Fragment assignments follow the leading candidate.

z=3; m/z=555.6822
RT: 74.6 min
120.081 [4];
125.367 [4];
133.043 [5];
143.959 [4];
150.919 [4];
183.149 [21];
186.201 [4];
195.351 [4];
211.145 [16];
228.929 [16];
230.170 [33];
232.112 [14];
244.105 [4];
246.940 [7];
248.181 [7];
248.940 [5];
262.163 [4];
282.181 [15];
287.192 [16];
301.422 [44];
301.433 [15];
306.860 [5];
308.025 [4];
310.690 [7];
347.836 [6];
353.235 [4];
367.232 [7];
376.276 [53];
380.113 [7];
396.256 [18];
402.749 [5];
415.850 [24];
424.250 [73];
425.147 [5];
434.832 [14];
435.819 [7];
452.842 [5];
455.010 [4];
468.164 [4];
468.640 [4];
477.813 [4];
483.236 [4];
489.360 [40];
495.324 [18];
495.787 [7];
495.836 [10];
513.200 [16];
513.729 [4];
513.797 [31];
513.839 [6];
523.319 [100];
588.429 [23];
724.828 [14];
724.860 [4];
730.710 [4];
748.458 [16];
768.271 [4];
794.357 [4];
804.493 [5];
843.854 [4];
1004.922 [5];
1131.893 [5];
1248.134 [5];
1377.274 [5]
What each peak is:
  133.043 imm(C(cam))
  183.149 PL-CO internal
  211.145 PL internal
  230.170 cleaved tag
  262.163 b3(2+)
  282.181 PLA internal
  287.192 b1
  310.690 b4(2+)
  367.232 b5(2+)
  376.276 y1
  396.256 a2
  402.749 b6(2+)
  424.250 b2
  489.360 y2
  495.324 a3
  523.319 b3
  588.429 y3
  748.458 y4
  804.493 b6
Plausible peptides:
- [TMT6plex]-GHVPLALC[Carbamidomethyl]VLK[TMT6plex] 0.99
Calculated monoisotopic mass: 1664.0213 Da
Matched intensity: 57%
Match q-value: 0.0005
Protein match: Acyl-CoA synthetase short-chain family member 3, mitochondrial (Acss3, Q14DH7)
Location: 590-600
Neutral mass: 1664.025 Da
Order not shown by the fragments: none

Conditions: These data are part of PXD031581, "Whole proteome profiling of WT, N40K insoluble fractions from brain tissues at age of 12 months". Sample source (organism): Mus musculus. Recorded for this sample: run type: fraction series; material: hippocampus; time: 12 months of age; extract: RIPA-insoluble fraction (8 M urea, 2% SDS); tmt mix: wild type and N40K transgenic; fraction: 33. Digestion was done with trypsin. Fragment spectra were generated by HCD and measured on Q Exactive HF.